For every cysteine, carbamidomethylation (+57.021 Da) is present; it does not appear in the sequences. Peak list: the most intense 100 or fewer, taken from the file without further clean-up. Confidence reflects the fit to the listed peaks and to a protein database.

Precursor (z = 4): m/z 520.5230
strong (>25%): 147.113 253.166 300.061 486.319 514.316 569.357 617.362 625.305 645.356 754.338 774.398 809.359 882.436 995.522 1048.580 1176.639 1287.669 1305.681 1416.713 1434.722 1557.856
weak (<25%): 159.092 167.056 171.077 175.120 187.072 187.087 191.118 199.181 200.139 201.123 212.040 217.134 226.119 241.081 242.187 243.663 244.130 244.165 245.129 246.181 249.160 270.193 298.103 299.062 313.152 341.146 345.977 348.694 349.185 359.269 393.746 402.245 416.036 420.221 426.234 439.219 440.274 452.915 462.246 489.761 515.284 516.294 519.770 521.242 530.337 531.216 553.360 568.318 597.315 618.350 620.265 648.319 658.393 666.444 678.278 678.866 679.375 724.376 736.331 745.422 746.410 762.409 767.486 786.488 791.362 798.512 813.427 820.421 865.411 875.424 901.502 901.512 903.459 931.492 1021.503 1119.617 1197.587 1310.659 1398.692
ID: IRPFMEEGAFDKQGNLVK
Confidence: 0.99
Alternatives: -
Mods: none; Precursor error: +0.5 ppm; Share of listed intensity explained: 41%; Bonds covered: 13 of 17; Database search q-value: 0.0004; From protein: Phytanoyl-CoA dioxygenase (NEMVEDRAFT_v1g164778, A7S038); Location: 72-89; Protein's organism: Nematostella vectensis
Labelled peaks: {"147.113": "y1", "175.120": "b3-H2O 2+", "246.181": "y2", "253.166": "b2-NH3", "270.193": "b2", "359.269": "y3", "393.746": "y7 2+", "486.319": "a4", "514.316": "b4", "617.362": "a5", "645.356": "b5", "658.393": "y6", "774.398": "b6", "786.488": "y7", "901.512": "y8", "1048.580": "y9", "1119.617": "y10", "1176.639": "y11", "1287.669": "y12-H2O", "1305.681": "y12", "1416.713": "y13-H2O", "1434.722": "y13"}

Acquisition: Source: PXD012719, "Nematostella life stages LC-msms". Source organism: Nematostella vectensis. The study compares proteomes, especially toxin abundances, across life stages of the sea anemone Nematostella vectensis. Unfertilized eggs (4 replicates) were re-run separately from other stages to avoid carry-over of abundant adult toxins, and one adult female sample was re-run for comparability with the earlier dataset. The digesting enzyme was trypsin. The mass spectrometer used for acquisition was Q Exactive. Note that fragments of known charge are reported as if singly charged.